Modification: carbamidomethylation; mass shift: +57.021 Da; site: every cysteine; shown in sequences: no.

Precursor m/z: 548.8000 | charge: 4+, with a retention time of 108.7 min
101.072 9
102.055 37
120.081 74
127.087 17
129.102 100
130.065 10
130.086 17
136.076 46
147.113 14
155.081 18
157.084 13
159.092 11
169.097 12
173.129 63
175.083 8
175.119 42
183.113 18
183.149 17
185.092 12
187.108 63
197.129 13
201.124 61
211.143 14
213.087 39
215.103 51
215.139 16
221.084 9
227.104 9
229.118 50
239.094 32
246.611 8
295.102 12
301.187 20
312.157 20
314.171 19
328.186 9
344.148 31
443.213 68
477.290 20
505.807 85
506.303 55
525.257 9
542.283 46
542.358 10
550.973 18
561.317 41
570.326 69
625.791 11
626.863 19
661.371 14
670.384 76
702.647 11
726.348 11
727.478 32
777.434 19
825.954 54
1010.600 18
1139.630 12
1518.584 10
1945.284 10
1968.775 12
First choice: VDVEVPDVSLEGPEGKLKGPK 99%
Modifications: none
Precursor error: -1.2 ppm
Cleavages seen: 13 of 20
Taxon: Homo sapiens
Observed mass: 2191.171 Da
Peak assignments: y1 = 147.113; y3 = 301.187; y7 = 727.478; y9++ = 477.290; y10 = 1010.600; y10++ = 505.807; y11 = 1139.630; y11++ = 570.326; y12++ = 626.863; y13++ = 670.384; y15++ = 777.434; y16++ = 825.954; y16+++ = 550.973; b2 = 215.103; b3 = 314.171; b4 = 443.213; b5 = 542.283; y1-H2O = 129.102; y1-NH3 = 130.086; y11-H2O++ = 561.317; y13-H2O++ = 661.371; a2 = 187.108; int. GP-CO = 127.087; int. GP = 155.081; int. SL-CO = 173.129; int. SL-H2O = 183.113; int. PD-CO = 185.092; int. VP = 197.129; int. SL = 201.124; int. PD = 213.087; int. PE = 227.104; int. VE = 229.118; int. VPD = 312.157; int. VEV = 328.186; int. DVE = 344.148; Imm-E = 102.055

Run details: The specimen is from Homo sapiens. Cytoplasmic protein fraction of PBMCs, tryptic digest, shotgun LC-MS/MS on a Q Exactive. Conditions of this sample: material: peripheral blood mononuclear cells; treatment: inflammatory stimulation plus dexamethasone; extract: cytoplasmic proteins. Proteins were subjected to digestion with trypsin. The fragments were produced by HCD.